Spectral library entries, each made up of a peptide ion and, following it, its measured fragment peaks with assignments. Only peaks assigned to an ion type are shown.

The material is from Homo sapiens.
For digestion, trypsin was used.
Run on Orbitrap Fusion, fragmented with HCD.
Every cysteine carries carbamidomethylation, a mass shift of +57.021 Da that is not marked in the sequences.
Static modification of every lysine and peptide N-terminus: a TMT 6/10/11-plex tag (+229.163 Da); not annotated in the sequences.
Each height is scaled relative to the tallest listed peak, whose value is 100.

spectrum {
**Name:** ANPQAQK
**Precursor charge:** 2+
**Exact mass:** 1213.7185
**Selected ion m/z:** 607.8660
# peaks
230.169: 100 <intact tag>
273.212: 13 <a1>
297.153: 5 <internal PQA>
301.206: 20 <b1>
376.275: 23 <y1>
387.254: 8 <a2>
415.248: 27 <b2>
504.339: 7 <y2>
512.308: 6 <b3>
575.368: 11 <y3>
599.343: 9 <precursor-NH3++>
640.367: 8 <b4>
686.404: 7 <y4-NH3>
711.394: 9 <b5>
800.483: 27 <y5>
914.528: 7 <y6>
}
Assignment confidence: 99%